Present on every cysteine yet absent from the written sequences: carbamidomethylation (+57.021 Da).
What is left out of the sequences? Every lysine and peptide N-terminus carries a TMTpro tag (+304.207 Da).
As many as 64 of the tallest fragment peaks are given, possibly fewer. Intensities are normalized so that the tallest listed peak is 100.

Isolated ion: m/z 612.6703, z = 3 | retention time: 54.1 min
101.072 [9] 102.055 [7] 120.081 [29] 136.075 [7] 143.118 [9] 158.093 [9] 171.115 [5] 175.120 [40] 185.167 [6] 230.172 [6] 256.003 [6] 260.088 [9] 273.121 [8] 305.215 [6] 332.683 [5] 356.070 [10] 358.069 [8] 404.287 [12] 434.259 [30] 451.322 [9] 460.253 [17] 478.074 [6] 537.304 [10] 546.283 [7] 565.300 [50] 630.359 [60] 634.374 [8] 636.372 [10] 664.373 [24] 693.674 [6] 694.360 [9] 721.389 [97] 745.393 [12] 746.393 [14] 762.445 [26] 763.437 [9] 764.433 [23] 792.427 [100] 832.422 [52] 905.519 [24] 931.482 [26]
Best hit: EMVGALVSDGLGLDR
P(correct): 99%
Modifications: only the fixed ones
Monoisotopic mass: 1834.9783 Da
Precursor mass error: +5.8 ppm
Matched intensity: 77%
Bonds covered: 11 of 14
Organism: Mus musculus
Precursor neutral mass: 1834.989 Da
Residues whose order the peaks leave open: G10-L11, G12-D14
Identified fragments: 792.427: b5, 721.389: b4, 630.359: y6, 832.422: y8, 565.300: b2, 175.120: y1, 434.259: b1, 931.482: y9, 664.373: b3, 905.519: b6, 764.433: a5, 460.253: y4, 745.393: y7, 537.304: a2, 636.372: a3, 260.088: int SDG, 158.093: y1-NH3, 143.118: int GL-CO, 273.121: y2-NH3, 102.055: E immonium, 305.215: cleaved tag, 171.115: int GL

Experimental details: Material from Mus musculus was analysed. Sample details: material: medial prefrontal cortex. Proteins were digested with trypsin. Spectra were acquired on Orbitrap Fusion Lumos.